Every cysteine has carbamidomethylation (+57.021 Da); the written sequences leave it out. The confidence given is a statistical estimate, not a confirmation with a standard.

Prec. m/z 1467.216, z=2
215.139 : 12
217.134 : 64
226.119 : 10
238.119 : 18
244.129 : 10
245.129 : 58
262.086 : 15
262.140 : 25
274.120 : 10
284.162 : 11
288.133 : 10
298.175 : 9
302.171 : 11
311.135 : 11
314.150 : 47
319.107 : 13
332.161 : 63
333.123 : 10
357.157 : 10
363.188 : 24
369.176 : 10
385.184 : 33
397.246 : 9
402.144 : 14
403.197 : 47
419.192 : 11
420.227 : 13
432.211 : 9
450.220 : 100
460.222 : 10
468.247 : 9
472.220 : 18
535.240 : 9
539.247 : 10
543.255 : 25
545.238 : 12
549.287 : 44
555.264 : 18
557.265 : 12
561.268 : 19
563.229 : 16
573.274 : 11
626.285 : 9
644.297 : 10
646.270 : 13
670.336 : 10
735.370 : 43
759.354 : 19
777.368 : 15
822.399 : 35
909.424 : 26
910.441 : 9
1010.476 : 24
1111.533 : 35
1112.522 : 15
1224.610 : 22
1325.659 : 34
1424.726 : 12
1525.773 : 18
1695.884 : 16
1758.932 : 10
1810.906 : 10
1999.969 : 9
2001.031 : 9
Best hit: ASPFSACTLSTDGLTVTLTTSSWVSTDK - 0.99
PTMs: only the fixed ones | Theoretical neutral mass: 2932.4012 Da | Intensity explained: 77% | Bond coverage: 17 of 27 | Precursor neutral mass: 2932.417 Da | Stretches of unproven order: A1-F4, S5-A6, C7-T11, G13-L14, D27-K28
Annotation:
y2 262.140
y3 363.188
y4 450.220
y5 549.287
y6 735.370
y7 822.399
y8 909.424
y9 1010.476
y10 1111.533
y11 1224.610
y12 1325.659
y13 1424.726
y14 1525.773
y16 1695.884
y17 1810.906
b4 403.197
b6 561.268
y2-H2O 244.129
y4-H2O 432.211
b3-H2O 238.119
b4-H2O 385.184
b5-H2O 472.220
b6-H2O 543.255
int TL 215.139
int PF-CO 217.134
int PF 245.129
int CT 262.086
int SW 274.120
int TLS-H2O 284.162
int TLS 302.171
int SPF-H2O 314.150
int SAC 319.107
int SPF 332.161
int ACT 333.123
int SPFS 419.192
int SSWV 460.222
int PFSAC 563.229

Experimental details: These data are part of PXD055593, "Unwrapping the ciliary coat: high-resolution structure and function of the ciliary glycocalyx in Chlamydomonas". Taxonomy: Chlamydomonas reinhardtii. Recorded for this sample: strain: M32; genotype: wild type; material: isolated cilia. The protease here was trypsin. Peptides were fragmented with HCD and the spectra were recorded on Q Exactive HF.